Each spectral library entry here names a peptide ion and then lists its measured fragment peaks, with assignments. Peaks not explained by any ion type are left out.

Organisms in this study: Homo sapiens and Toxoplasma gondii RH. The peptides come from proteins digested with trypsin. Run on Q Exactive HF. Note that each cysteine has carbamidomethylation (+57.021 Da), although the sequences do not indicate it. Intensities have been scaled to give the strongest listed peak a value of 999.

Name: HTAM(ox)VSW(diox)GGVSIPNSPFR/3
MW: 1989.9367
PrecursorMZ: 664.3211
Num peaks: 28
120.081 10 immonium F
175.119 13 y1
350.674 11 y6-17^2
359.187 33 y6^2
402.214 23 y3-17
419.245 23 y3
457.188 30 b4
459.693 10 b8^2
489.250 15 y4-17
506.275 36 y4
528.261 21 a5
556.256 79 b5
579.293 11 b6-64
603.297 36 y5-17
620.316 78 y5
625.277 28 b6-18
643.290 55 b6
700.343 76 y6-17
717.369 999 y6
830.456 85 y7
861.359 38 b7
911.403 72 b9-64
917.489 507 y8
975.398 275 b9
1010.472 28 b10-64
1130.599 38 y11
1143.491 229 b11-18
1161.505 57 b11
Probability correct: 0.90

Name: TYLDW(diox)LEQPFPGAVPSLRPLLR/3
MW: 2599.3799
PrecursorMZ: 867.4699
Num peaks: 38
120.081 15 immonium F
136.076 11 immonium Y
175.119 22 y1
226.119 13 internal-QP
229.119 12 internal-LD
237.124 108 a2
265.119 63 b2
325.189 27 internal-PGAV
332.159 14 internal-W(diox)L
334.103 32 internal-DW(diox)
373.184 12 internal-QPF
378.203 16 b3
447.188 124 internal-LDW(diox)
470.242 11 internal-QPFP
476.309 36 y8^2
493.230 13 b4
498.339 38 y4
569.306 13 internal-PFPGAV
576.230 33 internal-DW(diox)LE
610.255 19 internal-YLDW(diox)
638.399 363 y12^2
693.289 24 b5-18
711.296 52 b5
711.937 28 y13^2
760.460 999 y14^2
815.976 387 y15-17^2
824.491 144 y15^2
880.000 97 y16-18^2
889.013 491 y16^2
934.588 230 y8-17
945.550 226 y17^2
951.612 140 y8
1046.064 242 y18-17^2
1054.586 143 y18^2
1112.106 390 y19^2
1168.636 294 y20^2
1258.762 236 y12-17
1275.778 233 y12
Probability correct: 0.90